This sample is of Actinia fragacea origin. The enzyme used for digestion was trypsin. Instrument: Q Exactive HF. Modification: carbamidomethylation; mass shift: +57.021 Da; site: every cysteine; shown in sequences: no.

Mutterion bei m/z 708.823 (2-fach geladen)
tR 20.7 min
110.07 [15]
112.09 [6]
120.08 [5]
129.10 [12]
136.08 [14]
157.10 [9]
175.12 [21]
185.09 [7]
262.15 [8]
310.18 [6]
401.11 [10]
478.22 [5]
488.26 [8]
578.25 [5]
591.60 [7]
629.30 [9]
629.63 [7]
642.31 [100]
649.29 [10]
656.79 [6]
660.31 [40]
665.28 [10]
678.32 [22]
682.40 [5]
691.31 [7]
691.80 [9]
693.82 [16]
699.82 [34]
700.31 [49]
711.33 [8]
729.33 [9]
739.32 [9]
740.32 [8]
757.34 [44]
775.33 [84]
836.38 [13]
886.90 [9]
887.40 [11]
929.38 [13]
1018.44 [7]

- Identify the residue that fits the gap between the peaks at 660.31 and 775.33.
  Observed 115.02, residue mass 115.03, matched to asparagine (N) with deamidation.

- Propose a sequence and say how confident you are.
  SPFRGDN(+0.98)GWHSR
Certainty: confident

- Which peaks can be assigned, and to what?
  110.07 [immonium H], 112.09 [immonium R-NH3], 120.08 [immonium F], 157.10 [a2], 175.12 [y1], 185.09 [b2], 262.15 [y2], 488.26 [b4], 578.25 [b10++], 642.31 [y5], 656.79 [y11-NH3++], 660.31 [b6], 699.82 [precursor-H2O++], 700.31 [precursor-NH3++], 739.32 [y6-H2O], 757.34 [y6], 775.33 [b7], 929.38 [y8], 1018.44 [b9]

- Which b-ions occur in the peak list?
  b2, b4, b6, b7, b9 and b10.